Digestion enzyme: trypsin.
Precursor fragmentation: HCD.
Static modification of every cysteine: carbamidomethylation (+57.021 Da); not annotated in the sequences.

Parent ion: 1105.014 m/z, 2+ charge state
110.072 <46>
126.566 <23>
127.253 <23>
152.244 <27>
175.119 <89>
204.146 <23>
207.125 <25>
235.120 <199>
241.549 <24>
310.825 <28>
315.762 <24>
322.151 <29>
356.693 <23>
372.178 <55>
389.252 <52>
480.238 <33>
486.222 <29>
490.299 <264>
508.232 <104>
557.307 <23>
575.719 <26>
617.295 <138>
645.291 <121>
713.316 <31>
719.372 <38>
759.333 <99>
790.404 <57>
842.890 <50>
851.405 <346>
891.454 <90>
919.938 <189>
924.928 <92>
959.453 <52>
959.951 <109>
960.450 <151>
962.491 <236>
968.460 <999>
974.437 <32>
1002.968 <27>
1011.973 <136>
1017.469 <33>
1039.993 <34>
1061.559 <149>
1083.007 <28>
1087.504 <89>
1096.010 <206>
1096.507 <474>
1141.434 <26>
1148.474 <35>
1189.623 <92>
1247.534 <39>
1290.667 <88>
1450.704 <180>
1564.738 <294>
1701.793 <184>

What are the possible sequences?
WSPHHNCTQVATANDTTLR 99%

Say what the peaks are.
y17^2 at 968.460, precursor-NH3^2 at 1096.507, y15^2 at 851.405, y14 at 1564.738, y4 at 490.299, y9 at 962.491, precursor-H2O^2 at 1096.010, internal-PH at 235.120, y16^2 at 919.938, y15 at 1701.793, y13 at 1450.704, y17-NH3^2 13C at 960.450, y10 at 1061.559, a5 at 617.295, y18^2 at 1011.973, b5 at 645.291, y17-NH3^2 at 959.951, b4 at 508.232, b6 at 759.333, y11 at 1189.623, y8 at 891.454, y1 at 175.119, y12 at 1290.667, y7 at 790.404, internal-PHH at 372.178, y17-H2O^2 at 959.453, y3 at 389.252, y15-NH3^2 at 842.890, imm(H) at 110.072, b10 at 1247.534, y6 at 719.372, b9 at 1148.474, a4 at 480.238, internal-PHHN at 486.222, internal-SPH at 322.151, y18-H2O^2 at 1002.968, internal-PH-CO at 207.125

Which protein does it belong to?
EARP and GARP complex-interacting protein 1 (EIPR1, Q53HC9), residues 192 to 210.